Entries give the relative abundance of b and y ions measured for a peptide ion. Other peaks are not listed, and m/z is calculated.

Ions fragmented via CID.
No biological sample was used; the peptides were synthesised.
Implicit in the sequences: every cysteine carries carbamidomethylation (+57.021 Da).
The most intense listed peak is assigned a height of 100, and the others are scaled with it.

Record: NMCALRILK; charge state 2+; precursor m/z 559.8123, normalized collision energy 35
246.0907	15	b_2
260.1969	15	y_2
265.1947	1	y_4++
321.7367	1	y_5++
357.2552	8	y_6++
373.6754	44	b_6++
406.1213	20	b_3
430.2175	14	b_7++
437.2706	37	y_7++
477.1584	8	b_4
486.7595	6	b_8++
502.7908	51	y_8++
529.3820	36	y_4
590.2425	4	b_5
642.4661	32	y_5
713.5032	57	y_6
746.3436	41	b_6
859.4277	66	b_7
873.5339	100	y_7
972.5118	94	b_8
1004.5743	1	y_8

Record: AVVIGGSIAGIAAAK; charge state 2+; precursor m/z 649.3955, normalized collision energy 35
218.1499	4	y_2
270.1812	22	b_3
289.1870	14	y_3
301.1870	1	y_7++
360.2242	21	y_4
383.2653	14	b_4
401.2451	1	y_9++
440.2867	14	b_5
458.2665	1	y_11++
473.3082	7	y_5
497.3082	5	b_6
514.8086	20	y_12++
530.3297	61	y_6
564.3428	30	y_13++
584.3402	9	b_7
601.3668	50	y_7
613.8770	1	y_14++
697.4243	15	b_8
714.4509	17	y_8
768.4614	34	b_9
801.4828	13	y_9
825.4828	6	b_10
858.5043	42	y_10
915.5258	100	y_11
938.5670	19	b_11
1009.6041	20	b_12
1028.6099	35	y_12
1080.6411	9	b_13
1127.6783	6	y_13
1151.6783	7	b_14
1226.7467	1	y_14

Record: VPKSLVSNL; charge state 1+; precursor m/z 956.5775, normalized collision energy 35
325.2234	7	b_3
333.1768	2	y_3
412.2554	2	b_4
432.2453	1	y_4
525.3395	26	b_5
545.3293	2	y_5
624.4079	100	b_6
632.3614	5	y_6
711.4399	41	b_7
760.4564	52	y_7
825.4828	63	b_8
857.5091	19	y_8

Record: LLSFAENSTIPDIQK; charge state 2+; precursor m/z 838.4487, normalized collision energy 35
275.1714	1	y_2
314.2074	1	b_3
388.2554	4	y_3
451.2531	1	y_8++
461.2758	1	b_4
503.2824	2	y_4
508.2746	1	y_9++
532.3130	1	b_5
600.3351	100	y_5
608.3144	1	y_11++
661.3555	2	b_6
681.8486	1	y_12++
713.4192	9	y_6
725.3646	3	y_13++
775.3985	2	b_7
781.9067	1	y_14++
814.4669	10	y_7
862.4305	2	b_8
901.4989	6	y_8
963.4782	4	b_9
1015.5419	8	y_9
1076.5623	26	b_10
1144.5845	7	y_10
1173.6150	1	b_11
1215.6216	5	y_11
1288.6420	2	b_12
1362.6899	2	y_12
1401.7261	2	b_13
1449.7220	2	y_13
1529.7845	2	b_14
1562.8060	1	y_14